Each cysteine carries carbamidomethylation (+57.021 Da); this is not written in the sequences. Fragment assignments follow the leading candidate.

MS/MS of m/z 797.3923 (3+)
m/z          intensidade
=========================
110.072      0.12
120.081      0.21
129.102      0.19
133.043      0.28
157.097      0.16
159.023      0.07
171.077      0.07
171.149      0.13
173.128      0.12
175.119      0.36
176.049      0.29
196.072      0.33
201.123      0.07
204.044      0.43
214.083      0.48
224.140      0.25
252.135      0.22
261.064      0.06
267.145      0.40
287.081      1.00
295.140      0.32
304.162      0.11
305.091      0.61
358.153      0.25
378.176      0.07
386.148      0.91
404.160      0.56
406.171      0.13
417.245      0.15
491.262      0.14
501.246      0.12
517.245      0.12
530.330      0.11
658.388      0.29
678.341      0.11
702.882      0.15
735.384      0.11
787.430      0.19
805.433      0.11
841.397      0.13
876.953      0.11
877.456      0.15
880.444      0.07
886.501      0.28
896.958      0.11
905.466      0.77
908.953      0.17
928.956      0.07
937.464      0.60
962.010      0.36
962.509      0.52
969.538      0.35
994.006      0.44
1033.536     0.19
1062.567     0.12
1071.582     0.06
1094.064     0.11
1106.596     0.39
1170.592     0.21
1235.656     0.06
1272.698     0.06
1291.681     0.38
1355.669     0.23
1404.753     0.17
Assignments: imm H (110.072); imm F (120.081); imm C(cam) (133.043); internal-TV-CO (173.128); y1 (175.119); a1 (176.049); internal-TV (201.123); b1 (204.044); b2-H2O (287.081); y2 (304.162); b2 (305.091); b3-H2O (386.148); b3 (404.160); y3 (417.245); b4 (517.245); y4 (530.330); y5 (658.388); y11^2 (678.341); y6 (787.430); y16-CH4SO^2 (876.953); y16-CH4SO^2 iso1 (877.456); y15^2 (880.444); y7 (886.501); y17-CH4SO^2 (905.466); y16^2 (908.953); y17-NH3^2 (928.956); y17^2 (937.464); y18-CH4SO^2 (962.010); y18-CH4SO^2 iso1 (962.509); y8-CH4SO (969.538); y18^2 (994.006); y8 (1033.536); y20^2 (1094.064); y9-CH4SO (1106.596); y9 (1170.592); y11-CH4SO (1291.681); y11 (1355.669); y12-CH4SO (1404.753)
Ranked matches:
- [Carbamyl]-CTVIGGSGFLGQHM[Oxidation]VEQLLER (prob. 0.90)
Mods: carbamylation on the N-terminus and oxidation on M14; Elemental formula: C101H164N30O33S2; Calculated mass: 2389.1519 Da; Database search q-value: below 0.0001; Organism: Mus musculus; Measured neutral mass: 2389.155 Da; Residues the ladder does not order: S7-L10, G11-Q12

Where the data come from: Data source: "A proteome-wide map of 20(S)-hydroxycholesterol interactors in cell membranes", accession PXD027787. This one is from Mus musculus. Cleaved with trypsin. Fragmentation by HCD.